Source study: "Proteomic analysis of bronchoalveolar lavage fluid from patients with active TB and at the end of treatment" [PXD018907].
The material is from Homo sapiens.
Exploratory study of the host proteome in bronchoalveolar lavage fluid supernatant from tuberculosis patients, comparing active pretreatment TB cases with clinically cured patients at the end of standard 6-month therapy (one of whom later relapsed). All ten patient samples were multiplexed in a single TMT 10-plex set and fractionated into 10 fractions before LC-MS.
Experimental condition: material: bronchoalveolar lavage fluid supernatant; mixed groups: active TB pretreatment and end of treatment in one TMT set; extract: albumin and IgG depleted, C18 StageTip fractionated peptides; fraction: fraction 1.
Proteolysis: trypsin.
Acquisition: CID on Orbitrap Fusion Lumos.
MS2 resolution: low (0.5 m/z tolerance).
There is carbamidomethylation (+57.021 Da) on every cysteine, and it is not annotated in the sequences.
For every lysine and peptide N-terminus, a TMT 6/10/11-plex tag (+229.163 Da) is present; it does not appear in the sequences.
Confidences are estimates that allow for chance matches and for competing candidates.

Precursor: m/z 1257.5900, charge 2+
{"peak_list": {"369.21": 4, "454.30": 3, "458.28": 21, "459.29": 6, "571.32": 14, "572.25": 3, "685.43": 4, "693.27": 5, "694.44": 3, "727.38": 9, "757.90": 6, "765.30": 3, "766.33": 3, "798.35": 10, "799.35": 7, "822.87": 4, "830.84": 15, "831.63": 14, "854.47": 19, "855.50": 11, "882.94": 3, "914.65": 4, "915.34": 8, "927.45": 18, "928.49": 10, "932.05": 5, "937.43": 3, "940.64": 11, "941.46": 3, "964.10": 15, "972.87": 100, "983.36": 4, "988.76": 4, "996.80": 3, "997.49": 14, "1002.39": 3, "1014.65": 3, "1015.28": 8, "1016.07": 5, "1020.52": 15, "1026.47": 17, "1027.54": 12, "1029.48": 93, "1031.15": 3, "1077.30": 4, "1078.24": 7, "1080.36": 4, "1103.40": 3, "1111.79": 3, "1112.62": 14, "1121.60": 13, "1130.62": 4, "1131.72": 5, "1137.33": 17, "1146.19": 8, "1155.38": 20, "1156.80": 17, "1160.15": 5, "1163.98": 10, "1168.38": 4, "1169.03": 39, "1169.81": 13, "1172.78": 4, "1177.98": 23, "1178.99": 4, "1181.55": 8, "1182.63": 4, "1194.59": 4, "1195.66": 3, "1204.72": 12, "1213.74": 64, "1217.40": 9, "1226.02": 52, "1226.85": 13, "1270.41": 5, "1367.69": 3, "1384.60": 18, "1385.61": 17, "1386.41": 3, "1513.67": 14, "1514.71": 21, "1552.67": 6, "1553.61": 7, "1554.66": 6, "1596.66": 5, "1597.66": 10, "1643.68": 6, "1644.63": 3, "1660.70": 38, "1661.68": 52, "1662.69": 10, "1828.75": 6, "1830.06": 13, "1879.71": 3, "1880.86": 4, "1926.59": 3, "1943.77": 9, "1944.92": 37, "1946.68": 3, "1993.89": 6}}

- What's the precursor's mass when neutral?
  2513.165 Da, found by subtracting 1.00728 from the m/z and multiplying the difference by 2.

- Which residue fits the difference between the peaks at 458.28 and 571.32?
  The gap amounts to 113.04; the matching residue is leucine or isoleucine (L/I) at residue mass 113.08.

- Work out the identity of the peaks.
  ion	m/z
y5+	458.28
y6+ +L	571.32
y9+ +PAD	854.47
y11+ +EM[Oxidation]	1130.62
b2+ +SH	454.30
b4+ +CI	727.38
b5+ +A	798.35
b6+ +E	927.45
b7+ +V	1026.47
b10+ +END	1384.60
b11+ +E	1513.67
b12+ +M[Oxidation]	1660.70
b12++	830.84
b14+ +PA	1828.75
b15+ +D	1943.77
b15++	972.87
b10-NH3+	1367.69
b12-NH3+	1643.68
y5+ 13C	459.29
y6+ 13C	572.25
y9+ 13C	855.50
b6+ 13C	928.49
b7+ 13C	1027.54
b10+ 13C	1385.61
b12-NH3+ 13C	1644.63

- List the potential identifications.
  * SHCIAEVENDEM[Oxidation]PADLPSLAA (confident, 99%)

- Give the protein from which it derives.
  Albumin (ALB, P02768), residues 311 to 331.